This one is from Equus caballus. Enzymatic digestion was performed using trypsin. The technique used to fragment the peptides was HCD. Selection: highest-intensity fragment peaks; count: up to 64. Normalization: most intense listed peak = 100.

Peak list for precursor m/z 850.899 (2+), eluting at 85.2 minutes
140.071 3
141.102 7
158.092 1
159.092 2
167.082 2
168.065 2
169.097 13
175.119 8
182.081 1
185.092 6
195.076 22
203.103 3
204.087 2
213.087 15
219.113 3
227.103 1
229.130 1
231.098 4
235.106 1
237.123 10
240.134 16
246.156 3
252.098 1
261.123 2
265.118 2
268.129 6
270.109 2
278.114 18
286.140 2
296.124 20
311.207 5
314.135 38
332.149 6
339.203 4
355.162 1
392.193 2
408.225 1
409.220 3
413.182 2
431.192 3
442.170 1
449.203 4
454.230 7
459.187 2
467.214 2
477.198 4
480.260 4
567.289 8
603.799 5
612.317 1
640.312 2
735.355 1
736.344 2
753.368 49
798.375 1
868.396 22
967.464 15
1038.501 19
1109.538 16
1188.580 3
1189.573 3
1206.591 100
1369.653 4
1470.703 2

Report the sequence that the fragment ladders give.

Since the precursor at m/z 850.899 has charge 2+, its neutral mass is 1699.783 Da.

y series, C-terminal end first, starting from the mass of water plus a proton (19.018):
y1 175.119: +156.101 = R
y2 246.156: +71.037 = A
y3 409.220: +163.064 = Y
y4 480.260: +71.040 = A
y5 567.289: +87.029 = S
y6 753.368: +186.079 = W
y7 868.396: +115.028 = D
y8 967.464: +99.068 = V
y9 1038.501: +71.037 = A
y10 1109.538: +71.037 = A
y11 1206.591: +97.053 = P
y12 1369.653: +163.062 = Y
y13 1470.703: +101.050 = T
Taking the last y ion from MH+ leaves 230.09 = possibly E + T

b series | from N-terminus | start H+ (1.007):
b2 231.098: +230.091 = possibly E + T, or M + V
b3 332.149: +101.051 = T

Partial sequence: [230.091 Da]TYPAAVDWSAYAR.

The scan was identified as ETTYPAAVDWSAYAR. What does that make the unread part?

Gap 230.091 -> ET (230.090)
Total: 1699.784 Da calculated, 1699.783 Da from the precursor.

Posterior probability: 0.99
Explained peaks:
141.102 int(PA-CO)
158.092 y1-NH3
159.092 W immonium
169.097 int(PA)
175.119 y1
203.103 a2
213.087 b2-H2O
229.130 y2-NH3
231.098 b2
235.106 int(AY)
237.123 int(TY-CO)
240.134 int(PAA)
246.156 y2
261.123 int(YP)
265.118 int(TY)
286.140 int(AVD)
314.135 b3-H2O
332.149 b3
339.203 int(PAAV)
392.193 y3-NH3
409.220 y3
454.230 int(PAAVD)
477.198 b4-H2O
480.260 y4
567.289 y5
603.799 y11^2
640.312 int(PAAVDW)
735.355 y6-H2O
736.344 y6-NH3
753.368 y6
868.396 y7
967.464 y8
1038.501 y9
1109.538 y10
1188.580 y11-H2O
1189.573 y11-NH3
1206.591 y11
1369.653 y12
1470.703 y13